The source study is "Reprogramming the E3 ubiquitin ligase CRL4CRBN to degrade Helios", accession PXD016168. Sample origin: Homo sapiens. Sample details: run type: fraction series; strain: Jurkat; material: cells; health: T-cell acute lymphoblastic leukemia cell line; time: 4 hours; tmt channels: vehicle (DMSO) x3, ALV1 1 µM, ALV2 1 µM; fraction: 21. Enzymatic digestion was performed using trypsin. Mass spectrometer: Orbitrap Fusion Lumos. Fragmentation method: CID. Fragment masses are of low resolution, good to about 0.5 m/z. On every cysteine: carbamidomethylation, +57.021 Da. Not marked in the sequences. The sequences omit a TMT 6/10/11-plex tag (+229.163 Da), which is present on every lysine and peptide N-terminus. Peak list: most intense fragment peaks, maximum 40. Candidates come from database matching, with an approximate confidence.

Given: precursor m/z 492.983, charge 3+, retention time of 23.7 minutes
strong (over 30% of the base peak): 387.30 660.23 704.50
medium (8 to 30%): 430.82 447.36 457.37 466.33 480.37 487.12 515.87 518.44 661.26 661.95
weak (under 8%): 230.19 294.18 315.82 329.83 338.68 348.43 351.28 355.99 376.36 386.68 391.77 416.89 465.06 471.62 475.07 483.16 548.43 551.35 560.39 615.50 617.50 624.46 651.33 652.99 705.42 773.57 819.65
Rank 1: KADSVAAK (confidence 99%)
PTMs: only the fixed ones
Organism: Homo sapiens
Observed mass: 1475.927 Da
Assigned peaks:
y1	376.36
y2	447.36
y3	518.44
y4	617.50
y5	704.50
y6	819.65
b2 2+	329.83
b3	773.57
b3 2+	387.30
b4 2+	430.82
b5 2+	480.37
b6 2+	515.87
b7 2+	551.35
precursor-H2O 3+	487.12
y5 isotope	705.42